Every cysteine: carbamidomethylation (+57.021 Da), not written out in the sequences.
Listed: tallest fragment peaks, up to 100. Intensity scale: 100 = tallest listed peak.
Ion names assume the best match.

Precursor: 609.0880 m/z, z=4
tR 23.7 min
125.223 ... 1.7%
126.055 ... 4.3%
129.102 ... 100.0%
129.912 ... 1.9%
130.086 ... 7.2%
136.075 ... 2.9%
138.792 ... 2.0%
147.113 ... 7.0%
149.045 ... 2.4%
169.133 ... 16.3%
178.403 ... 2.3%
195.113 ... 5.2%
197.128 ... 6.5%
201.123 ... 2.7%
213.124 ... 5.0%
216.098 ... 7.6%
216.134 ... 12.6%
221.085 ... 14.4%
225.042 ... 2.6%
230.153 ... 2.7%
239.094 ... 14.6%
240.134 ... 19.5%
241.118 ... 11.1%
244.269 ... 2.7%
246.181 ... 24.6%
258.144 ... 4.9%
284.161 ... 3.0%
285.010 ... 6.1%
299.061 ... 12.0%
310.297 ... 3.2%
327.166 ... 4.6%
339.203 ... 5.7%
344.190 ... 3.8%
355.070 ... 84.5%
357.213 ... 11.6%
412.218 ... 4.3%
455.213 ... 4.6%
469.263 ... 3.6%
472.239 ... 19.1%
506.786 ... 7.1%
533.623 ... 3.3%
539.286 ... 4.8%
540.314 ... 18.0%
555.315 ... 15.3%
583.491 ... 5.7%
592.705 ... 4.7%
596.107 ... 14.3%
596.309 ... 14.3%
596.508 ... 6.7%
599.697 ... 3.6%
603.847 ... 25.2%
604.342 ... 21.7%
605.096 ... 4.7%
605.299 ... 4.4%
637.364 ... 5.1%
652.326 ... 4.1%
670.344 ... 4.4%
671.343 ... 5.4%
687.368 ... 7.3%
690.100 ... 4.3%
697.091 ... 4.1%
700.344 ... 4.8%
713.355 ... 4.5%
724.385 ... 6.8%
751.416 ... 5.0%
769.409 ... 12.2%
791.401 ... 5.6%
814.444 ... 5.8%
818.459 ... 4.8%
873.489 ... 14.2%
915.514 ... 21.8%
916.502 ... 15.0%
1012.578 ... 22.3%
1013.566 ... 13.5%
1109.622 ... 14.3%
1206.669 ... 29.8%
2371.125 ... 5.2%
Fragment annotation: y1+ +K = 147.113 | y2+ +V = 246.181 | y7+ = 818.459 | y8+ +P = 915.514 | y9+ +P = 1012.578 | y9++ = 506.786 | y10+ +P = 1109.622 | y10++ = 555.315 | y11+ +P = 1206.669 | y11++ = 603.847 | y16++ = 873.489 | b2+ +KE = 258.144 | b3+ +V = 357.213 | b4+ +D = 472.239 | b6+ +SK = 687.368 | b6++ = 344.190 | y1-H2O+ = 129.102 | y1-NH3+ = 130.086 | b2-H2O+ = 240.134 | b2-NH3+ = 241.118 | b3-H2O+ = 339.203 | b4-NH3+ = 455.213 | b6-NH3+ = 670.344 | a2+ = 230.153 | parent-H2O++++ = 604.342 | int(PVS) = 284.161 | int(PVSQ) = 412.218 | int(PPSEK) = 539.286 | int(PVSQK) = 540.314 | int(PVSQKP) = 637.364 | b6-NH3+ 13C = 671.343
Hits: {"KEVDSKPVSQKPPPPSEKVEVK isolated at M+1": "90%"}
Modifications: none | Intensity explained: 55% | Bonds covered: 11 of 21 | Species: Homo sapiens | Precursor neutral mass: 2432.323 Da (M+1 peak)

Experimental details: Sample organism: Homo sapiens. The peptides result from digestion with trypsin. The data were collected using HCD fragmentation.